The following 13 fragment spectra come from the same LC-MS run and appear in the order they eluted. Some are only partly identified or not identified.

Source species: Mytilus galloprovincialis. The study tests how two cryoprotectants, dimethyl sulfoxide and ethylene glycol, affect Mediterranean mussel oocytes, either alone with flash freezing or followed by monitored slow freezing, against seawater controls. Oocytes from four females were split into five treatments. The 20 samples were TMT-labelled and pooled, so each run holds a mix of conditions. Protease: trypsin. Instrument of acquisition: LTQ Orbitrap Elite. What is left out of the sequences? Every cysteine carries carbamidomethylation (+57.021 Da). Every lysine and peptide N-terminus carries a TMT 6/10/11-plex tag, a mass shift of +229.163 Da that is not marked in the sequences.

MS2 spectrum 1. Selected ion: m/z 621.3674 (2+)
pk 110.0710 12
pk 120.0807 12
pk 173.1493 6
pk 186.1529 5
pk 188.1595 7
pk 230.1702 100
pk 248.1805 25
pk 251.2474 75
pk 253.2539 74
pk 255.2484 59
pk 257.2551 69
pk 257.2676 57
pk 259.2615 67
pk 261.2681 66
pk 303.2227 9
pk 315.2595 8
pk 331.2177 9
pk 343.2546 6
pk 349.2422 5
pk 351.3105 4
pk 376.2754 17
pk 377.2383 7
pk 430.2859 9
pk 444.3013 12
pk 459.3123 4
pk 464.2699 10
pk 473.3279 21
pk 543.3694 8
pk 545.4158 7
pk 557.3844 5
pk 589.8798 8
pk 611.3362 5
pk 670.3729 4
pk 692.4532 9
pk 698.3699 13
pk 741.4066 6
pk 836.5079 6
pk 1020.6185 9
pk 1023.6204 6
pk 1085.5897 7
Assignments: 120.08 F immonium, 230.17 tag ion, 349.24 a_1+, 376.28 y_1+, 377.24 b_1+, 464.27 b_2+, 473.33 y_2+, 611.34 b_3+, 670.37 a_4+, 698.37 b_4+
What it could be: {"FSFSAPK": "90%"}
Neutral mass: 1240.720 Da

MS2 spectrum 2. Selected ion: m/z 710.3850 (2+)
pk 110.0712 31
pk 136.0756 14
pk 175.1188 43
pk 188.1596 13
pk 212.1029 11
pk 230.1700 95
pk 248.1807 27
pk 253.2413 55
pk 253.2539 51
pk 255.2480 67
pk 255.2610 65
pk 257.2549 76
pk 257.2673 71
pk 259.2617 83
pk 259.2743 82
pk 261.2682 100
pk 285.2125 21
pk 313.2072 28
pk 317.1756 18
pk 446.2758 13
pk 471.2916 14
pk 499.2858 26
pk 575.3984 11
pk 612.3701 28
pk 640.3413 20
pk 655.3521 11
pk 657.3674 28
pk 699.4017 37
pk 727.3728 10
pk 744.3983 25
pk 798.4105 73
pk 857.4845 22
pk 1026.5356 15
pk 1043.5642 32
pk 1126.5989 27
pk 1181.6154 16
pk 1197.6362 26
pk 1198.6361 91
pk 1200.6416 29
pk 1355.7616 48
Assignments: 175.12 y_1+, 230.17 tag ion, 446.28 y_4+, 499.29 b_2-CH4SO+, 612.37 b_3-CH4SO+, 640.34 y_6-NH3+, 657.37 y_6+, 699.40 b_4-CH4SO+, 727.37 y_7-NH3+, 744.40 y_7+, 857.48 y_8+, 1026.54 y_9-NH3+, 1043.56 y_9+
What it could be: {"M(ox)WLSPNGTIR": "90%"}
Neutral mass: 1418.755 Da

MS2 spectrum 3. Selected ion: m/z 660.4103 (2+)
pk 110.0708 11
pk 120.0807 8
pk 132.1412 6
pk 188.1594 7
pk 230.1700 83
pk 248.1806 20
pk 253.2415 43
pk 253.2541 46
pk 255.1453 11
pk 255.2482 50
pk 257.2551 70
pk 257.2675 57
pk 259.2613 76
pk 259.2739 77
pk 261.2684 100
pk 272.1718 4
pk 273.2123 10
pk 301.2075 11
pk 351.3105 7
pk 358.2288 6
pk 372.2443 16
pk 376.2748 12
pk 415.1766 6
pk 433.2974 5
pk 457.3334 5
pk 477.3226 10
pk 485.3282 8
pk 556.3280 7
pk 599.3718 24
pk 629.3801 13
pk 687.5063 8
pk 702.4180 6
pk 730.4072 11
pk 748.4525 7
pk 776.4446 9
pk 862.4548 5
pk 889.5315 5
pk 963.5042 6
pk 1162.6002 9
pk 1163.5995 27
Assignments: 230.17 tag ion, 273.21 a_1+, 301.21 b_1+, 372.24 b_2+, 376.27 y_1+, 457.33 a_3+, 477.32 y_2+, 485.33 b_3+, 599.37 b_4+, 702.42 a_5+, 730.41 b_5+
What it could be: {"AALNMLTK": "90%"}
Neutral mass: 1318.806 Da

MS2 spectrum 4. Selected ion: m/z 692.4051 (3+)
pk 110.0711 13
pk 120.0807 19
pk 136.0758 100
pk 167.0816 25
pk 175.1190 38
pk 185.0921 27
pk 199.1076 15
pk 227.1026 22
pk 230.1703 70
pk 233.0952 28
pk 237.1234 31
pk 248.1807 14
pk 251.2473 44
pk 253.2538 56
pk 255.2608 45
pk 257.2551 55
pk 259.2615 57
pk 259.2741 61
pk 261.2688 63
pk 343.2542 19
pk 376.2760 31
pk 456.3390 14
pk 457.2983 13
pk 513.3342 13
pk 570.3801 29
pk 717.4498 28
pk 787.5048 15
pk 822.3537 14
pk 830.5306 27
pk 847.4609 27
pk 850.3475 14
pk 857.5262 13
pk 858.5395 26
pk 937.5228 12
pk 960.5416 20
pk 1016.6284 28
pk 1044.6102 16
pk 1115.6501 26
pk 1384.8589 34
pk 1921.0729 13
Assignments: 175.12 y_1+, 230.17 tag ion, 787.50 b_3+, 847.46 y_8+, 858.54 b_4+, 960.54 y_9+, 1016.63 a_5+, 1044.61 b_5+, 1115.65 b_6+
What it could be: {"KEAAWAISNLTISGR": "90%"}
Neutral mass: 2074.193 Da

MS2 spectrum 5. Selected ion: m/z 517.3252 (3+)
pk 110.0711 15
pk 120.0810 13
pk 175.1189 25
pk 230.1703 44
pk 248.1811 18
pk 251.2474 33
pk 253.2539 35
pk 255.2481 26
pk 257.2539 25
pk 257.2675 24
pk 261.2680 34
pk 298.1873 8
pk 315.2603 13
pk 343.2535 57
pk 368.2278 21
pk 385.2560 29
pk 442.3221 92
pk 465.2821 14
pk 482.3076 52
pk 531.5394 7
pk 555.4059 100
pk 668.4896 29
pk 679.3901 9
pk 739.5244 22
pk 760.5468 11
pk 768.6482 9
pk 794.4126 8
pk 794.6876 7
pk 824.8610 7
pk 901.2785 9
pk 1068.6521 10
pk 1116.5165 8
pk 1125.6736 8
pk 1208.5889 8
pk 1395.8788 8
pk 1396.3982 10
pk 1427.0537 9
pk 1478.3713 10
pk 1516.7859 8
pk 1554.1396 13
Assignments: 175.12 y_1+, 230.17 tag ion, 315.26 a_1+, 343.25 b_1+, 368.23 y_3-NH3+, 385.26 y_3+, 442.32 b_2+, 465.28 y_4-NH3+, 482.31 y_4+, 555.41 b_3+, 668.49 b_4+, 679.39 y_6-H2O+, 739.52 b_5+, 794.41 y_7-NH3+, 1068.65 b_8+
What it could be: {"LVIIANNTPPLR": "99%"}
Neutral mass: 1548.954 Da

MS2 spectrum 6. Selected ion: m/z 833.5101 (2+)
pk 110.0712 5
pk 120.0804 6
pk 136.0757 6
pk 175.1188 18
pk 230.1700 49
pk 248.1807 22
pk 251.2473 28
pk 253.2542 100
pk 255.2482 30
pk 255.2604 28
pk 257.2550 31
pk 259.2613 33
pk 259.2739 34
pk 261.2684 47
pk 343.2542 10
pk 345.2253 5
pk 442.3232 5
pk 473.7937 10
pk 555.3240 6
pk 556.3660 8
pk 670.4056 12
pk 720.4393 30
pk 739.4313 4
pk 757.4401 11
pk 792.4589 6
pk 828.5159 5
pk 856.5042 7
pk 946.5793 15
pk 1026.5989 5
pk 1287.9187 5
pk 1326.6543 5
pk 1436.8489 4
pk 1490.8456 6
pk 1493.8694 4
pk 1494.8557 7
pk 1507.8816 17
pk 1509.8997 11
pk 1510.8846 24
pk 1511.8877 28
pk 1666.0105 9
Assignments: 136.08 Y immonium, 175.12 y_1+, 230.17 tag ion, 345.23 y_3+, 555.32 b_5++, 720.44 y_6+, 946.58 b_4+, 1666.01 prec+
What it could be: {"MKLDYVLGLR": "90%"}
Neutral mass: 1665.006 Da

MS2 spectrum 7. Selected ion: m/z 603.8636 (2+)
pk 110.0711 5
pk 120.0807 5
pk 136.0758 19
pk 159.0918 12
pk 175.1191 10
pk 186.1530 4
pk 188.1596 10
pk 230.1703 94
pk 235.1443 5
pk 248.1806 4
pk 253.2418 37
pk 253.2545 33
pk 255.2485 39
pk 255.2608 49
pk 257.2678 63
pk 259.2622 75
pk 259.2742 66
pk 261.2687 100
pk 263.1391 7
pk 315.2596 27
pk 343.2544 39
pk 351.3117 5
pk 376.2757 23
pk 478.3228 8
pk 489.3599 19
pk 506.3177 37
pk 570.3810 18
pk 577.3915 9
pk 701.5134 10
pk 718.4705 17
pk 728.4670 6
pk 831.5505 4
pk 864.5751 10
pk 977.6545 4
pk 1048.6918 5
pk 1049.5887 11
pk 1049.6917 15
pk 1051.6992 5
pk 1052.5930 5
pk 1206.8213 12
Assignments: 136.08 Y immonium, 159.09 W immonium, 175.12 y_1+, 230.17 tag ion, 315.26 a_1+, 343.25 b_1+, 570.38 b_3+
What it could be: {"IINWYLR": "80%"}
Neutral mass: 1205.713 Da

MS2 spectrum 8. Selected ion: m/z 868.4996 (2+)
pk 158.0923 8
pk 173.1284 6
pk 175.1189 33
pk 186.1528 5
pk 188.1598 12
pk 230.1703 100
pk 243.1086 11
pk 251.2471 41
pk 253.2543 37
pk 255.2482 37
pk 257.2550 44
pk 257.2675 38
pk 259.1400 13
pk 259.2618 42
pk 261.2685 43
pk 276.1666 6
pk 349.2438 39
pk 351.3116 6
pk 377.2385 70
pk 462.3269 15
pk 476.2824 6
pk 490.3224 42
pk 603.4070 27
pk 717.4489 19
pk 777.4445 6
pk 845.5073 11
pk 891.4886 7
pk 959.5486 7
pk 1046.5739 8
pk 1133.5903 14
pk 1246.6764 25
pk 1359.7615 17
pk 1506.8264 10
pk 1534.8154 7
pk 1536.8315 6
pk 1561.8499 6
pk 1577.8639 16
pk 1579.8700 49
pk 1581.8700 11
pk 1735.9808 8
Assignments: 158.09 y_1-NH3+, 175.12 y_1+, 230.17 tag ion, 243.11 int. NQ, 259.14 y_2-NH3+, 276.17 y_2+, 349.24 a_1+, 377.24 b_1+, 462.33 a_2+, 476.28 y_4+, 490.32 b_2+, 603.41 b_3+, 717.45 b_4+, 777.44 y_7+, 845.51 b_5+, 891.49 y_8+, 959.55 b_6+, 1046.57 b_7+, 1133.59 y_10+, 1246.68 y_11+, 1359.76 y_12+, 1735.98 prec+
What it could be: {"FILNQNSLTSLTR": "99%"}
Neutral mass: 1734.985 Da

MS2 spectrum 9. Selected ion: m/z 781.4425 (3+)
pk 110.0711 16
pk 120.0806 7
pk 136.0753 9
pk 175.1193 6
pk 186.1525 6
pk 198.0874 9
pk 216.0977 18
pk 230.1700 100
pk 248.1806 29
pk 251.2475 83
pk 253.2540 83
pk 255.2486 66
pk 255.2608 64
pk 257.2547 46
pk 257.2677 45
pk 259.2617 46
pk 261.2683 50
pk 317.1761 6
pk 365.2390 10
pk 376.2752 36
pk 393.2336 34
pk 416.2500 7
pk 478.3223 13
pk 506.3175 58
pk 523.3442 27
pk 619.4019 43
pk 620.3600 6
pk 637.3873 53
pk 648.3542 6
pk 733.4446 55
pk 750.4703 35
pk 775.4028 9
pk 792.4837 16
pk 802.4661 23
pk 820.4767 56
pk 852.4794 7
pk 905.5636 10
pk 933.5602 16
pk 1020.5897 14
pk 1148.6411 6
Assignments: 120.08 F immonium, 136.08 Y immonium, 198.09 int. SQ-H2O, 216.10 int. SQ, 230.17 tag ion, 365.24 a_1+, 376.28 y_1+, 393.23 b_1+, 478.32 a_2+, 506.32 b_2+, 523.34 y_2+, 619.40 b_3+, 620.36 y_3-NH3+, 637.39 y_3+, 733.44 b_4+, 750.47 y_4+, 792.48 a_5+, 802.47 b_5-H2O+, 820.48 b_5+, 905.56 a_6+, 933.56 b_6+, 1020.59 b_7+, 1148.64 b_8+
What it could be: {"YIINSISQGTNTAINFK": "99%"}
Neutral mass: 2341.306 Da

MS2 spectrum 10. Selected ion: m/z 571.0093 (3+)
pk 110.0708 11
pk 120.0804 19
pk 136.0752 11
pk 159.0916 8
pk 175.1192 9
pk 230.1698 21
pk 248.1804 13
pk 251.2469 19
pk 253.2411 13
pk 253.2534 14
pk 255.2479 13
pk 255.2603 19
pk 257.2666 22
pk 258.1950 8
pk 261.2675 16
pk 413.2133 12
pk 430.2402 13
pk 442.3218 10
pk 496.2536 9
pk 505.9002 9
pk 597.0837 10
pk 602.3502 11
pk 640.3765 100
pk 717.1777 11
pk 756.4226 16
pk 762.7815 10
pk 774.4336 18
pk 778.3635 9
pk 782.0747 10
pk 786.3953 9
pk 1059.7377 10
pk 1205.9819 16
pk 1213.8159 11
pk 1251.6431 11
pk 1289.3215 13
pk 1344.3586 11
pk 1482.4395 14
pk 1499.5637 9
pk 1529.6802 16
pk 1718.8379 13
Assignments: 175.12 y_1+, 230.17 tag ion, 413.21 y_4-NH3+, 430.24 y_4+, 442.32 b_2+, 602.35 b_3+, 640.38 y_6+, 756.42 b_5-H2O+, 774.43 b_5+
What it could be: {"VLCATLAIPIPASR": "90%"}
Neutral mass: 1710.006 Da

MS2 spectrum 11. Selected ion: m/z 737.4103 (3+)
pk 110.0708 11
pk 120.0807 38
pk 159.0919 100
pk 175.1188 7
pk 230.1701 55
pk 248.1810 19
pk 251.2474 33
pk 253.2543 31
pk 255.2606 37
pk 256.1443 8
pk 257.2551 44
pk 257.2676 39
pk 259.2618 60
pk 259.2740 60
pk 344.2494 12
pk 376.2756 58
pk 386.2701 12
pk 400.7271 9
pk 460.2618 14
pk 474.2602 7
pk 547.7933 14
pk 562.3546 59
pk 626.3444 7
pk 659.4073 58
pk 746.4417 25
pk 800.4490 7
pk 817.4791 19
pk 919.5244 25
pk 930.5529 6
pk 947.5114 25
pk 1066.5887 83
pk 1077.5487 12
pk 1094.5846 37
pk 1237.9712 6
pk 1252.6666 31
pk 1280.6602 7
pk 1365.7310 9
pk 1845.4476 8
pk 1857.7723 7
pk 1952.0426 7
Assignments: 120.08 F immonium, 159.09 W immonium, 230.17 tag ion, 376.28 y_1+, 386.27 b_1+, 400.73 b_5++, 474.26 b_6++, 547.79 b_7++, 562.35 y_2+, 659.41 y_3+, 746.44 y_4+, 800.45 b_5+, 817.48 y_5+, 919.52 a_6+, 930.55 y_6+, 947.51 b_6+, 1066.59 a_7+, 1077.55 b_7-NH3+, 1094.58 b_7+, 1252.67 a_8+, 1280.66 b_8+
What it could be: {"RPETSFFWLASPWK": "99%"}
Neutral mass: 2209.209 Da

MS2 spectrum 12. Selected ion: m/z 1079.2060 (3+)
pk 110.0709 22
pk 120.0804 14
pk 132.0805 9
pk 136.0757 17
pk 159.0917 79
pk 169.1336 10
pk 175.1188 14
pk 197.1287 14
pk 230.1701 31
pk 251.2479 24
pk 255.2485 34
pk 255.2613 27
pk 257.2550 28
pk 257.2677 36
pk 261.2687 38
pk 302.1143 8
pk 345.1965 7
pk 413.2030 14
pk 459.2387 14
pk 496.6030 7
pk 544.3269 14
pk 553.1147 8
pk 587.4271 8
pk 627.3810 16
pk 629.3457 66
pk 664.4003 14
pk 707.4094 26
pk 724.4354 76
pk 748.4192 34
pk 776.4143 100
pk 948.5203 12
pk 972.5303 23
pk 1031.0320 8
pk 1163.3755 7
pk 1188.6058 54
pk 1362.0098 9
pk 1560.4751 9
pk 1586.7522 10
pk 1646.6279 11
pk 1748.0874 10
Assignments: 110.07 H immonium, 120.08 F immonium, 136.08 Y immonium, 159.09 W immonium, 169.13 int. PV-CO, 175.12 y_1+, 197.13 int. PV, 230.17 tag ion, 302.11 int. DW, 345.20 b_1+, 413.20 int. PVTD, 459.24 b_2+, 544.33 a_3+, 627.38 y_5+, 629.35 b_4+, 707.41 y_6-NH3+, 724.44 y_6+, 748.42 a_5+, 776.41 b_5+, 948.52 y_8+, 972.53 b_7+, 1188.61 b_9+
What it could be: {"DNLGFPVTDWLYSSWNYSHPPLLER": "90%"}
Neutral mass: 3234.596 Da

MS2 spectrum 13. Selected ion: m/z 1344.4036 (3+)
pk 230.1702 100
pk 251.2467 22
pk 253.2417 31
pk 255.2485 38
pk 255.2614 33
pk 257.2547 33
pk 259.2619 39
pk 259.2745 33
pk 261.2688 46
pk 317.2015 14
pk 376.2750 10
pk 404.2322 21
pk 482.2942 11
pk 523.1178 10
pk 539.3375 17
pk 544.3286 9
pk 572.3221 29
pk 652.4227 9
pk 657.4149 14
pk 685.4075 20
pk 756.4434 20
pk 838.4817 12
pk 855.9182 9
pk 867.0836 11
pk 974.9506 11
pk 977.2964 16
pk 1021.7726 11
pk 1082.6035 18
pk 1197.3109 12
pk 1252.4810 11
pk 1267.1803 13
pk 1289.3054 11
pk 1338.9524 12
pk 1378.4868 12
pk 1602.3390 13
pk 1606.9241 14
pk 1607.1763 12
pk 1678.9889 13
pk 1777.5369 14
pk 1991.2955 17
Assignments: 230.17 tag ion, 317.20 b_1+, 376.28 y_1+, 404.23 b_2+, 482.29 int. PLTAV, 539.34 y_2+, 544.33 a_4+, 572.32 b_4+, 652.42 y_3+, 657.41 a_5+, 685.41 b_5+, 756.44 b_6+, 838.48 y_5+, 1082.60 y_7+
What it could be: {"SSPALACGNTFVFKPSPFTPLTAVMLGEIYK": "90%"}
Neutral mass: 4030.189 Da